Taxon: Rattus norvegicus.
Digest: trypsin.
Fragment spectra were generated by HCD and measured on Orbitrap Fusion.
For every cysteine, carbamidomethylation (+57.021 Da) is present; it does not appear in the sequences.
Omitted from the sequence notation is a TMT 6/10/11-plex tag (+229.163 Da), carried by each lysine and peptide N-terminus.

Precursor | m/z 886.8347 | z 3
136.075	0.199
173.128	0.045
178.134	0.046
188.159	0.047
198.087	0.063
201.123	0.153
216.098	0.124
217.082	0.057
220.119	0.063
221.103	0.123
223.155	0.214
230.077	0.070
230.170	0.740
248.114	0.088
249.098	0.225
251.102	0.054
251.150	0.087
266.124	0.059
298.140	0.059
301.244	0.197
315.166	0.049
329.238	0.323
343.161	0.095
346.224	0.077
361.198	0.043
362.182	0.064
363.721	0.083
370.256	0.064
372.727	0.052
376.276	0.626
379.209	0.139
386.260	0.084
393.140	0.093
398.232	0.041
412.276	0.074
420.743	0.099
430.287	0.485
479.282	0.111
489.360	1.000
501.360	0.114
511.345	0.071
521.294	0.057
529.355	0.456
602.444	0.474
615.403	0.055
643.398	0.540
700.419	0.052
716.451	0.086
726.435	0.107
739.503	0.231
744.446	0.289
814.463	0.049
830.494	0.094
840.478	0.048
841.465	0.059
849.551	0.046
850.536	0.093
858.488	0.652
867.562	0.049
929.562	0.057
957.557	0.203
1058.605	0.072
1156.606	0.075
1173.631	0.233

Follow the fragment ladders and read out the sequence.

Given a precursor m/z of 886.8347 and a charge of 3+, the neutral mass equals 2657.482 Da.

y ladder as read from the C-terminus, with water plus a proton (19.018) as the base:
y1 376.276: +357.258 = K(+229.16)
y2 489.360: +113.084 = L/I
y3 602.444: +113.084 = L/I
y4 739.503: +137.059 = H
y5 867.562: +128.059 = Q
Gap from the last y ion to MH+: 1790.93 = an open gap

b series from the N-terminal end, starting value H+ (1.007):
b1 329.238: +328.231 = V with the terminal +229.16
b2 430.287: +101.049 = T
b3 529.355: +99.068 = V
b4 643.398: +114.043 = N
b5 744.446: +101.048 = T
b6 858.488: +114.042 = N
b7 957.557: +99.069 = V
b8 1058.605: +101.048 = T
b9 1173.631: +115.026 = D

b 1173.631 plus y 867.562 differs from the neutral mass plus two protons by 618.30 = an open gap

These singly charged ions give only part of the sequence: VTVNTNVTD<618.30>QHLLK. Any L could be I.

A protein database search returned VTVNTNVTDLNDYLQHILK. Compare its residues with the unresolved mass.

- LNDYL: calculated 618.301, observed 618.30
Its calculated mass is 2657.479 Da, and the precursor gives 2657.482.

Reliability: 99%
Peak identities:
ion	m/z
imm(Y)	136.075
internal TV-CO	173.128
internal NT-H2O	198.087
internal TV	201.123
internal NT	216.098
internal TD	217.082
internal HI-CO	223.155
internal ND	230.077
intact tag	230.170
internal HI	251.150
internal QH	266.124
a1	301.244
internal TVN	315.166
b1	329.238
internal DLN	343.161
y4++	370.256
y1	376.276
internal LQH	379.209
internal NDY	393.140
b2-H2O	412.276
b2	430.287
y2	489.360
a3	501.360
b3-H2O	511.345
b3	529.355
y3	602.444
a4	615.403
b4	643.398
a5	716.451
b5-H2O	726.435
y4	739.503
b5	744.446
a6	830.494
b6-H2O	840.478
b6-NH3	841.465
y5-NH3	850.536
b6	858.488
y5	867.562
a7	929.562
b7	957.557
b8	1058.605
b9-NH3	1156.606
b9	1173.631